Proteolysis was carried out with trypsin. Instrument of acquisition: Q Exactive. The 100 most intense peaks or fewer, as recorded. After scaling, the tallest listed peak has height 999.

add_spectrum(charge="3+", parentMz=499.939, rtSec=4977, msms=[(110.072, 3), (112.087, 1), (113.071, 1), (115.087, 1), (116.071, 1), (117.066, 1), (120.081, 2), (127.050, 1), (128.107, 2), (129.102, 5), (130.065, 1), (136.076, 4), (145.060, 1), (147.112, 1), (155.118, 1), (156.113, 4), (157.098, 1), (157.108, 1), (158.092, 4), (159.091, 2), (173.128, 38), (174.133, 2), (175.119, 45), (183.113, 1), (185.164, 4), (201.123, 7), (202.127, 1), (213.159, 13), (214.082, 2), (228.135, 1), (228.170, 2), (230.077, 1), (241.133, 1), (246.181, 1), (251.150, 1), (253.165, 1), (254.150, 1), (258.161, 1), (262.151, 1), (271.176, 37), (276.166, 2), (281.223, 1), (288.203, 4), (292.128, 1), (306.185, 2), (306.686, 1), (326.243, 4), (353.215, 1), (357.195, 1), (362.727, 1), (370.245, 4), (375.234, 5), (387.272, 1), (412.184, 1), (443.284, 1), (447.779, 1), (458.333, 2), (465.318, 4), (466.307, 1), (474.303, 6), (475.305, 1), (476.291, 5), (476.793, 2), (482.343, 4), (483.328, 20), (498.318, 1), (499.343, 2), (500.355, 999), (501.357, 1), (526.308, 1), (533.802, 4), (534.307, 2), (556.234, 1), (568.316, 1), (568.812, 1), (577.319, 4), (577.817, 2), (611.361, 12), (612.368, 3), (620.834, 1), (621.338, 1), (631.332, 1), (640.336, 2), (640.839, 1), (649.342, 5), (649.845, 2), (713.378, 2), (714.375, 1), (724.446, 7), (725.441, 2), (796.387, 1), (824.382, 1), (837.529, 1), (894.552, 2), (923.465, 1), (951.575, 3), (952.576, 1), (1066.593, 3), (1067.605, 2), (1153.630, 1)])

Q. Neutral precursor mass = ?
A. 1496.795 Da, calculated as (m/z − 1.00728) × 3.

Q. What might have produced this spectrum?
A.
#1 TVGSSN(deam)GGLIHVVTR 0.99

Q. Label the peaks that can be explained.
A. immonium H (110.072) | immonium R-NH3 (112.087) | GS-CO internal (117.066) | GS-H2O internal (127.050) | VG-CO internal (129.102) | GS internal (145.060) | VG internal (157.098) | y1-H2O (157.108) | y1-NH3 (158.092) | a2 (173.128) | a2 13C (174.133) | y1 (175.119) | b2-H2O (183.113) | b2 (201.123) | b2 13C (202.127) | GGL internal (228.135) | N(deam)GG internal (230.077) | IH internal (251.150) | y2 (276.166) | y5++ (306.185) | y5++ 13C (306.686) | y6++ (362.727) | y3 (375.234) | y8++ (447.779) | y4 (474.303) | y4 13C (475.305) | y9++ (476.291) | y9++ 13C (476.793) | y10++ (533.802) | y10++ 13C (534.307) | y11-H2O++ (568.316) | y11++ (577.319) | y11++ 13C (577.817) | y5 (611.361) | y5 13C (612.368) | y12++ (620.834) | y12++ 13C (621.338) | y13-H2O++ (640.336) | y13-H2O++ 13C (640.839) | y13++ (649.342) | y13++ 13C (649.845) | y6 (724.446) | y7 (837.529) | y8 (894.552) | y9 (951.575) | y9 13C (952.576) | y10 (1066.593) | y10 13C (1067.605) | y11 (1153.630)

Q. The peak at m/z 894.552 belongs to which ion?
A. At m/z 894.552 the ion is y8, which denotes the last 8 residues (GLIHVVTR), charge 1+.

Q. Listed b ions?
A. b2.